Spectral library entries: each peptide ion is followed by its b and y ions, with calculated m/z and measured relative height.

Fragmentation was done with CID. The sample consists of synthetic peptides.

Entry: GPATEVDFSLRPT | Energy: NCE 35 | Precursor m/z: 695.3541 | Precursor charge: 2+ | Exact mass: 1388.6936
mz | height | ion
--- | --- | ---
217.118 | 22 | y2
226.119 | 2 | b3
327.166 | 4 | b4
373.219 | 17 | y3
418.219 | 1 | y7(2+)
456.209 | 7 | b5
467.753 | 1 | y8(2+)
486.303 | 12 | y4
532.275 | 1 | y9(2+)
555.277 | 10 | b6
573.336 | 28 | y5
582.798 | 1 | y10(2+)
587.299 | 80 | b11(2+)
618.317 | 1 | y11(2+)
635.825 | 4 | b12(2+)
666.843 | 2 | y12(2+)
670.304 | 12 | b7
720.404 | 20 | y6
817.373 | 13 | b8
835.431 | 43 | y7
904.405 | 6 | b9
934.499 | 38 | y8
1017.489 | 11 | b10
1063.542 | 18 | y9
1164.589 | 11 | y10
1173.590 | 100 | b11
1235.627 | 3 | y11

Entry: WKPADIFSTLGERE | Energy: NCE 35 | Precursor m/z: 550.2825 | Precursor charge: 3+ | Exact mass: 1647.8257
mz | height | ion
--- | --- | ---
206.621 | 1 | b3(2+)
217.106 | 1 | y3(2+)
242.139 | 1 | b4(2+)
302.158 | 2 | y5(2+)
304.162 | 2 | y2
315.182 | 6 | b2
352.682 | 2 | y6(2+)
356.195 | 1 | b6(2+)
396.198 | 5 | y7(2+)
412.234 | 1 | b3
429.729 | 7 | b7(2+)
433.204 | 11 | y3
469.733 | 2 | y8(2+)
473.245 | 4 | b8(2+)
483.271 | 1 | b4
490.226 | 100 | y4
523.769 | 10 | b9(2+)
526.275 | 3 | y9(2+)
580.311 | 35 | b10(2+)
598.298 | 2 | b5
603.310 | 14 | y5
608.822 | 6 | b11(2+)
619.307 | 1 | y11(2+)
667.833 | 2 | y12(2+)
673.343 | 4 | b12(2+)
704.357 | 5 | y6
711.382 | 4 | b6
751.394 | 31 | b13(2+)
791.389 | 5 | y7
858.451 | 4 | b7
938.458 | 1 | y8
945.483 | 1 | b8
1046.531 | 2 | b9
1051.542 | 1 | y9

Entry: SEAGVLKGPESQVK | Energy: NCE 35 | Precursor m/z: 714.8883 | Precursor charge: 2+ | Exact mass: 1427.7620
mz | height | ion
--- | --- | ---
217.082 | 3 | b2
246.181 | 3 | y2
288.119 | 3 | b3
343.198 | 1 | b7(2+)
345.140 | 4 | b4
372.698 | 1 | y7(2+)
374.240 | 1 | y3
420.235 | 1 | b9(2+)
436.745 | 2 | y8(2+)
444.209 | 12 | b5
461.272 | 16 | y4
484.756 | 2 | b10(2+)
493.287 | 3 | y9(2+)
528.272 | 1 | b11(2+)
542.822 | 3 | y10(2+)
557.293 | 11 | b6
571.332 | 13 | y11(2+)
590.314 | 1 | y5
592.301 | 2 | b12(2+)
606.851 | 60 | y12(2+)
641.836 | 3 | b13(2+)
671.372 | 2 | y13(2+)
685.388 | 6 | b7
687.367 | 16 | y6
742.409 | 9 | b8
744.389 | 100 | y7
839.462 | 4 | b9
872.484 | 43 | y8
968.505 | 14 | b10
985.568 | 43 | y9
1055.537 | 3 | b11
1084.636 | 2 | y10
1141.658 | 4 | y11
1183.595 | 6 | b12
1212.695 | 2 | y12
1282.664 | 9 | b13

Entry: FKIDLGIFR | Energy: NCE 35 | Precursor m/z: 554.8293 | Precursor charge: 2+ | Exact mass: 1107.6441
mz | height | ion
--- | --- | ---
175.119 | 1 | y1
276.171 | 29 | b2
303.192 | 1 | y5(2+)
309.186 | 1 | b5(2+)
322.187 | 5 | y2
337.697 | 1 | b6(2+)
389.255 | 17 | b3
394.239 | 1 | b7(2+)
417.248 | 1 | y7(2+)
435.271 | 3 | y3
481.295 | 17 | y8(2+)
492.293 | 21 | y4
504.282 | 16 | b4
605.377 | 27 | y5
617.366 | 11 | b5
674.387 | 2 | b6
720.404 | 40 | y6
787.471 | 4 | b7
833.488 | 100 | y7
934.540 | 2 | b8
961.583 | 1 | y8

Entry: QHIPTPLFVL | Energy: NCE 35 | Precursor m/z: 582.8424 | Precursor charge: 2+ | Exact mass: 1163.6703
mz | height | ion
--- | --- | ---
231.170 | 5 | y2
266.125 | 1 | b2
289.158 | 1 | b5(2+)
378.239 | 2 | y3
379.209 | 4 | b3
394.227 | 1 | b7(2+)
467.761 | 23 | b8(2+)
476.262 | 1 | b4
491.323 | 1 | y4
517.295 | 100 | b9(2+)
518.813 | 1 | y9(2+)
577.309 | 1 | b5
588.376 | 1 | y5
674.362 | 1 | b6
689.423 | 1 | y6
786.476 | 3 | y7
787.446 | 5 | b7
899.560 | 1 | y8
934.515 | 16 | b8
1033.583 | 1 | b9

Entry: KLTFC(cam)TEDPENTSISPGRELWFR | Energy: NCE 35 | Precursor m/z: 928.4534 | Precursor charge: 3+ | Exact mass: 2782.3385
mz | height | ion
--- | --- | ---
311.179 | 1 | y4(2+)
322.187 | 1 | y2
343.234 | 1 | b3
376.194 | 1 | b6(2+)
482.262 | 1 | y7(2+)
490.302 | 1 | b4
498.229 | 1 | b8(2+)
508.267 | 1 | y3
574.304 | 1 | y9(2+)
611.276 | 1 | b10(2+)
621.351 | 2 | y4
650.333 | 1 | b5
668.298 | 1 | b11(2+)
674.362 | 1 | y11(2+)
724.886 | 1 | y12(2+)
750.393 | 1 | y5
751.381 | 2 | b6
762.338 | 1 | b13(2+)
781.907 | 7 | y13(2+)
818.880 | 3 | b14(2+)
846.429 | 1 | y14(2+)
862.396 | 3 | b15(2+)
880.423 | 3 | b7
894.955 | 100 | y15(2+)
939.433 | 1 | b17(2+)
952.469 | 6 | y16(2+)
963.516 | 1 | y7
995.450 | 17 | b8
1016.990 | 5 | y17(2+)
1017.483 | 5 | b18(2+)
1060.569 | 1 | y8
1067.514 | 10 | y18(2+)
1082.005 | 1 | b19(2+)
1092.503 | 1 | b9
1138.547 | 2 | b20(2+)
1147.529 | 13 | y19(2+)
1147.601 | 13 | y9
1221.063 | 12 | y20(2+)
1221.546 | 12 | b10
1231.586 | 1 | b21(2+)
1260.685 | 1 | y10
1271.587 | 22 | y21(2+)
1305.121 | 2 | b22(2+)
1328.129 | 8 | y22(2+)
1335.589 | 1 | b11
1436.636 | 1 | b12
1523.668 | 1 | b13
1562.807 | 1 | y13
1636.752 | 1 | b14
1691.850 | 1 | y14
1723.784 | 1 | b15
1788.903 | 1 | y15
1903.930 | 1 | y16